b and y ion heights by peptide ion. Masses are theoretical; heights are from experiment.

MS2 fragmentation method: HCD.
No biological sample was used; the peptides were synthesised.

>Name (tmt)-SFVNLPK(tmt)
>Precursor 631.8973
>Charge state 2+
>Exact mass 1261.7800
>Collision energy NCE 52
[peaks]
mz:317.202 ab:100 (b1)
mz:376.276 ab:28 (y1)
mz:464.271 ab:71 (b2)
mz:473.328 ab:45 (y2)
mz:563.339 ab:31 (b3)
mz:586.413 ab:3 (y3)
mz:677.382 ab:29 (b4)
mz:790.466 ab:1 (b5)
END

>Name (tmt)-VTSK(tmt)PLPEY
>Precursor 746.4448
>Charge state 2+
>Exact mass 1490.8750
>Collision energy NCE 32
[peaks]
mz:311.124 ab:2 (y2)
mz:329.239 ab:19 (b1)
mz:408.177 ab:31 (y3)
mz:430.286 ab:9 (b2)
mz:437.792 ab:45 (b4++)
mz:486.318 ab:10 (b5++)
mz:517.318 ab:8 (b3)
mz:521.261 ab:2 (y4)
mz:542.860 ab:100 (b6++)
mz:591.387 ab:2 (b7++)
mz:618.313 ab:5 (y5)
mz:655.908 ab:46 (b8++)
mz:874.576 ab:18 (b4)
mz:971.629 ab:4 (b5)
mz:975.571 ab:5 (y6)
mz:1062.603 ab:6 (y7)
mz:1084.713 ab:14 (b6)
mz:1163.651 ab:14 (y8)
END

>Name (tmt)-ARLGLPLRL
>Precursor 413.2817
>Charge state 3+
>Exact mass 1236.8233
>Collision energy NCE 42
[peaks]
mz:132.102 ab:6 (y1)
mz:229.158 ab:51 (b2++)
mz:249.674 ab:6 (y4++)
mz:288.203 ab:25 (y2)
mz:301.207 ab:20 (b1)
mz:314.211 ab:38 (b4++)
mz:370.753 ab:100 (b5++)
mz:401.287 ab:24 (y3)
mz:419.279 ab:38 (b6++)
mz:457.308 ab:4 (b2)
mz:475.821 ab:16 (b7++)
mz:498.340 ab:85 (y4)
mz:668.445 ab:40 (y6)
mz:740.498 ab:10 (b5)
mz:781.529 ab:10 (y7)
END

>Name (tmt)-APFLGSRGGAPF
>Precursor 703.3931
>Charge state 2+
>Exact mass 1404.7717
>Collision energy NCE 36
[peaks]
mz:166.086 ab:1 (y1)
mz:263.139 ab:40 (y2)
mz:301.207 ab:63 (b1)
mz:334.176 ab:2 (y3)
mz:398.260 ab:3 (b2)
mz:479.787 ab:7 (b7++)
mz:536.809 ab:3 (b9++)
mz:545.328 ab:11 (b3)
mz:553.293 ab:2 (y11++)
mz:572.327 ab:5 (b10++)
mz:604.320 ab:2 (y6)
mz:620.854 ab:3 (b11++)
mz:658.413 ab:12 (b4)
mz:691.352 ab:3 (y7)
mz:715.434 ab:7 (b5)
mz:748.374 ab:14 (y8)
mz:802.466 ab:6 (b6)
mz:861.458 ab:16 (y9)
mz:1008.526 ab:11 (y10)
mz:1105.579 ab:100 (y11)
mz:1143.647 ab:2 (b10)
END

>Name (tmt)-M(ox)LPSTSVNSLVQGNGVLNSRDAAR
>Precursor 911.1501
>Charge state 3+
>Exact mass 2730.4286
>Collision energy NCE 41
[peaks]
mz:175.119 ab:67 (y1)
mz:246.156 ab:7 (y2)
mz:317.193 ab:100 (y3)
mz:377.206 ab:52 (b1)
mz:432.220 ab:19 (y4)
mz:490.290 ab:28 (b2)
mz:529.789 ab:7 (y10++)
mz:588.321 ab:3 (y5)
mz:615.321 ab:11 (y12++)
mz:674.374 ab:7 (b4)
mz:675.353 ab:5 (y6)
mz:679.350 ab:5 (y13++)
mz:728.884 ab:5 (y14++)
mz:775.422 ab:10 (b5)
mz:785.426 ab:5 (y15++)
mz:789.396 ab:5 (y7)
mz:828.942 ab:5 (y16++)
mz:862.454 ab:23 (b6)
mz:885.964 ab:7 (y17++)
mz:902.480 ab:10 (y8)
mz:935.498 ab:7 (y18++)
mz:961.523 ab:10 (b7)
mz:979.014 ab:8 (y19++)
mz:1029.538 ab:6 (y20++)
mz:1058.570 ab:5 (y10)
mz:1075.566 ab:4 (b8)
mz:1121.580 ab:35 (y22++)
mz:1172.613 ab:4 (y11)
mz:1178.122 ab:5 (y23++)
mz:1229.635 ab:7 (y12)
mz:1357.693 ab:6 (y13)
mz:1456.761 ab:5 (y14)
END